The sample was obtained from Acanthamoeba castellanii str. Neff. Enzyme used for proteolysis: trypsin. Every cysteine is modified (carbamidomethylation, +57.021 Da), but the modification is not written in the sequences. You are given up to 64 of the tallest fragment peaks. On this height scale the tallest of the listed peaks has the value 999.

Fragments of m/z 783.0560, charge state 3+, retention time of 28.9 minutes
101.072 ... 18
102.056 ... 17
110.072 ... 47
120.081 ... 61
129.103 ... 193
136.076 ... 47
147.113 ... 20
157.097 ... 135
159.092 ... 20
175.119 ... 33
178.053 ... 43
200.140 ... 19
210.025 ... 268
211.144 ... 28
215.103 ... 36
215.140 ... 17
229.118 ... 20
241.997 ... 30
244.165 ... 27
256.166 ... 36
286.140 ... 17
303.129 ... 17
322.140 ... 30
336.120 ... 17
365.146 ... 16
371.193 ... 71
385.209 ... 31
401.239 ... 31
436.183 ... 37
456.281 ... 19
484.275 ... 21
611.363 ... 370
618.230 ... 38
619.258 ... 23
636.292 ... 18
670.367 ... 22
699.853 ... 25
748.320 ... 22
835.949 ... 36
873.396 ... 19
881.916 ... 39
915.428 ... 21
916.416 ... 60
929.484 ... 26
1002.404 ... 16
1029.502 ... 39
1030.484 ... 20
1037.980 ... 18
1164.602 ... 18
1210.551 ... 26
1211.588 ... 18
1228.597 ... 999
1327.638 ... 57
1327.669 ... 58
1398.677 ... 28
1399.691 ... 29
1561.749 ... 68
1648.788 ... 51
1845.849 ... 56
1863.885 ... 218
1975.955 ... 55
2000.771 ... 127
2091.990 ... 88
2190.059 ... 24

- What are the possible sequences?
  1. GVVDITNSYAVPFEEDPRNPK (confidence 99%)

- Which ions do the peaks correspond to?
  102.056 imm(E); 120.081 imm(F); 129.103 a2; 136.076 imm(Y); 147.113 y1; 157.097 b2; 215.103 internal-VD; 215.140 internal-IT; 229.118 internal-DI; 244.165 y2; 256.166 b3; 303.129 internal-TNS; 322.140 internal-SYA; 365.146 internal-NSY; 371.193 b4; 436.183 internal-NSYA; 456.281 a5; 484.275 b5; 611.363 y5; 699.853 y12++; 873.396 y15-NH3++; 881.916 y15++; 1037.980 y18-NH3++; 1228.597 y10; 1327.669 y11; 1561.749 y13; 1648.788 y14; 1845.849 y16-H2O; 1863.885 y16; 2091.990 y18

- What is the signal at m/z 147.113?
  The m/z 147.113 peak is y1, meaning the last residue (K), charge 1+.

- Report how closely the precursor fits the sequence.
  m/z (calc) = 783.0570; error = -1.3 ppm.